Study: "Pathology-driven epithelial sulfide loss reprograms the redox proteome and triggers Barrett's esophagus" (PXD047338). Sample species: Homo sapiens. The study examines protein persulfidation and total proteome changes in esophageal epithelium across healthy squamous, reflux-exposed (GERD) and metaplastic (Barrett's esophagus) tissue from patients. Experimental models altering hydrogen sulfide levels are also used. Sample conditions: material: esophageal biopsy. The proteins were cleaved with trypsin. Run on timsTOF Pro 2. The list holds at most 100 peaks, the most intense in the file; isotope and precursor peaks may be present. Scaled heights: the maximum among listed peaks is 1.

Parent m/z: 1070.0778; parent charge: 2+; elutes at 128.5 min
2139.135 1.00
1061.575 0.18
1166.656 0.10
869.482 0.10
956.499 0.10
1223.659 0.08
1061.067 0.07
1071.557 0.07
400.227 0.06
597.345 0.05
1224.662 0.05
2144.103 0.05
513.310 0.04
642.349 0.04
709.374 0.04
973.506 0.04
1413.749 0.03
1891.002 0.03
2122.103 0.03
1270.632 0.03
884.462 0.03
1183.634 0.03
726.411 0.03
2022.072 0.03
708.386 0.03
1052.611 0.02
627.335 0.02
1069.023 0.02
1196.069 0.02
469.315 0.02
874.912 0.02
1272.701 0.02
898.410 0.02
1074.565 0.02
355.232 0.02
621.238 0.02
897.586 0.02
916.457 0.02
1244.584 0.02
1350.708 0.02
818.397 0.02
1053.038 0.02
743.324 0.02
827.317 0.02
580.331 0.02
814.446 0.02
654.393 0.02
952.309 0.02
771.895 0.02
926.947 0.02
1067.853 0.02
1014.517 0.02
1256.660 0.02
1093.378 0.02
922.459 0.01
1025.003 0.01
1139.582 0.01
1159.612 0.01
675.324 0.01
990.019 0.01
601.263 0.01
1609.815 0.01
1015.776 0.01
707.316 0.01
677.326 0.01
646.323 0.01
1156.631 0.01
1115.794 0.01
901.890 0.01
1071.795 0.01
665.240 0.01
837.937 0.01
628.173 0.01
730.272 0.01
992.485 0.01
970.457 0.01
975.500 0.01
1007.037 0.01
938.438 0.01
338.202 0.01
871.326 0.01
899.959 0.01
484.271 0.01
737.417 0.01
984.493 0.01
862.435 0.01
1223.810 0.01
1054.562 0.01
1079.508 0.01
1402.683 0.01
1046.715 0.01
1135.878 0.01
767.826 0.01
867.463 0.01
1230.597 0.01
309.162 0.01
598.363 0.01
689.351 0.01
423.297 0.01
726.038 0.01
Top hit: QLLLEEW(+3.99)GPLSGGLELPQR
Estimated probability: 90%
Mods: oxidation to kynurenine on W7 | Molecular formula: C96H155N25O30 | Error: +1.8 ppm | Bonds covered: 10 of 18 | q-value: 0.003 | Organism: Homo sapiens
Interpreted peaks: 400.23 (y3), 513.31 (y4), 642.35 (y5), 869.48 (y8), 956.50 (y9), 1166.66 (y11), 1223.66 (y12), 1413.75 (y13), 771.90 (y14 2+), 355.23 (b3), 726.41 (b6), 916.46 (b7), 973.51 (b8), 1183.63 (b10), 737.42 (y6-H2O), 884.46 (y16-NH3 2+), 338.20 (b3-NH3), 580.33 (b5-NH3), 708.39 (b6-H2O), 709.37 (b6-NH3), 1609.82 (b15-NH3), 1061.07 (precursor-H2O 2+), 1061.58 (precursor-NH3 2+), 2139.14 (precursor), 1224.66 (y12 isotope)